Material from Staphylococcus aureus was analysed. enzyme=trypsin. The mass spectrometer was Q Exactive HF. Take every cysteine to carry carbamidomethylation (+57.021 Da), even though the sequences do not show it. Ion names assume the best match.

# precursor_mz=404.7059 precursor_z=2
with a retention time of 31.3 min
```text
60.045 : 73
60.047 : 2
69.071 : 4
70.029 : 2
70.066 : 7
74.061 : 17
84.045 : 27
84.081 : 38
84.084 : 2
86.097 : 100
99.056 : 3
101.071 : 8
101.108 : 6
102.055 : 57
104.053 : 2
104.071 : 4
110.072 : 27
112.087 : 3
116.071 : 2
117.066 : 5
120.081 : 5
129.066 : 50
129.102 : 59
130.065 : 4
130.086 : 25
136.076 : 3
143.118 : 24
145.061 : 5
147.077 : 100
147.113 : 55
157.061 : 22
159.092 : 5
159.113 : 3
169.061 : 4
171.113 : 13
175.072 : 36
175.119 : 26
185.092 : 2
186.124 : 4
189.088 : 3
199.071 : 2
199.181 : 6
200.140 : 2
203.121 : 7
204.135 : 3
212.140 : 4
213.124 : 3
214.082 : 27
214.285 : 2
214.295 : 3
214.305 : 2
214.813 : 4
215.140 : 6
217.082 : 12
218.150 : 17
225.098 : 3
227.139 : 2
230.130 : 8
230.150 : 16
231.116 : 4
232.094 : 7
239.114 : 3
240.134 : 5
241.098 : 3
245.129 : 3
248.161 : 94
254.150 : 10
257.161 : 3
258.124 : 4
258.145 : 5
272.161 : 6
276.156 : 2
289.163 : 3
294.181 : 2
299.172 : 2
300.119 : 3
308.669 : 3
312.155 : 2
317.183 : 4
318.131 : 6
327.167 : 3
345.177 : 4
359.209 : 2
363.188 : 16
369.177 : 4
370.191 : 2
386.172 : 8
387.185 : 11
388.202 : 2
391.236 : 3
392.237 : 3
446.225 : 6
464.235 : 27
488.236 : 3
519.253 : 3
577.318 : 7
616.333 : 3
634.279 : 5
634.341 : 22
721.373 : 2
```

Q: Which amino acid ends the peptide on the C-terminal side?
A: K = lysine.

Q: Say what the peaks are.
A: 147.11 = y1; 248.16 = y2; 363.19 = y3; 464.24 = y4; 577.32 = y5; 289.16 = y5++; 634.34 = y6; 721.37 = y7; 175.07 = b2; 232.09 = b3; 345.18 = b4; 446.23 = b5; 129.10 = y1-H2O; 130.09 = y1-NH3; 230.15 = y2-H2O; 616.33 = y6-H2O; 308.67 = y6-H2O++; 157.06 = b2-H2O; 214.08 = b3-H2O; 327.17 = b4-H2O; 60.05 = a1; 147.08 = a2; 317.18 = a4; 117.07 = SG-CO internal; 143.12 = GL-CO internal; 145.06 = SG internal; 171.11 = GL internal; 189.09 = TD-CO internal; 199.07 = TD-H2O internal; 215.14 = LT internal; 217.08 = TD internal; 240.13 = SGL-H2O internal; 254.15 = GLT-H2O internal; 258.15 = SGL internal; 272.16 = GLT internal; 300.12 = TDT-H2O internal; 318.13 = TDT internal; 387.19 = GLTD internal; 74.06 = immonium T; 84.08 = immonium K-NH3; 86.10 = immonium L/I; 101.11 = immonium K

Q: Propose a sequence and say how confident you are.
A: SSGLTDTK (prob. 0.99)

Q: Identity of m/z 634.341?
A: The ion y6 accounts for m/z 634.341: the last 6 residues (GLTDTK), charge 1+.